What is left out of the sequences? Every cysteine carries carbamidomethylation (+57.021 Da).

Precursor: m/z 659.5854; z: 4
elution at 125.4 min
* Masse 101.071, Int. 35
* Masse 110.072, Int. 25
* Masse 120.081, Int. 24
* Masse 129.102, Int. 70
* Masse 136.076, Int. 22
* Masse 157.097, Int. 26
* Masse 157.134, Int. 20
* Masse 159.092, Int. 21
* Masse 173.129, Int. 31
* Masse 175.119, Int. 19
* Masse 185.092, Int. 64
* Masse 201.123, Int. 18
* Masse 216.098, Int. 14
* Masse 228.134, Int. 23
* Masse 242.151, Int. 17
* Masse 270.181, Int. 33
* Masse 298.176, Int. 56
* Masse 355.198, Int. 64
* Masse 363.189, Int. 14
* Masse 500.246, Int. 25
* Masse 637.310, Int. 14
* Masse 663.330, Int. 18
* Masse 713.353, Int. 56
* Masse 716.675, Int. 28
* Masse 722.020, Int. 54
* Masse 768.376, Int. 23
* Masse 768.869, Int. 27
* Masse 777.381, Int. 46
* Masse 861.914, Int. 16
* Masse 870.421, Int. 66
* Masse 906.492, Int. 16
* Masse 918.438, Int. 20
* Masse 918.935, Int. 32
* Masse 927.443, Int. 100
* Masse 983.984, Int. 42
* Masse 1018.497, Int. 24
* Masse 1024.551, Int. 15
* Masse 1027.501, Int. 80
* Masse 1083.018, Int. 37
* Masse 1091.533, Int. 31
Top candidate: (ac)-AALGVQSINWQTAFNRQAHHTDK
Chance of being right: 99%
Theoretical neutral mass: 2634.3051 Da; Matched intensity: 86%; Protein match: Protein-glutamine gamma-glutamyltransferase E (TGM3, Q08188); Location: 2-24; Species: Homo sapiens; Residues whose order the peaks leave open: A1-A2, T12-A18, T21-K23
Explained peaks: 101.071: imm. Q, 110.072: imm. H, 120.081: imm. F, 129.102: y1-H2O, 157.097: a2, 159.092: imm. W, 173.129: int(SI-CO), 185.092: b2, 201.123: int(SI), 216.098: int(QS), 228.134: int(VQ), 242.151: int(ALG), 270.181: a3, 298.176: b3, 355.198: b4, 363.189: y3, 500.246: y4, 637.310: y5, 713.353: y12++, 768.376: y13-H2O++, 768.869: y13-NH3++, 777.381: y13++, 861.914: y14-NH3++, 870.421: y14++, 918.438: y15-H2O++, 918.935: y15-NH3++, 927.443: y15++, 983.984: y16++, 1018.497: y17-H2O++, 1027.501: y17++, 1083.018: y18-NH3++, 1091.533: y18++

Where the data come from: The sample derives from Homo sapiens. The sample: material: stimulated saliva; extract: LysC and trypsin digest; method: nano-LC C18 reversed phase, Q Exactive HF, top12 DDA HCD. Proteins were cut into peptides with trypsin. Precursors were fragmented using HCD.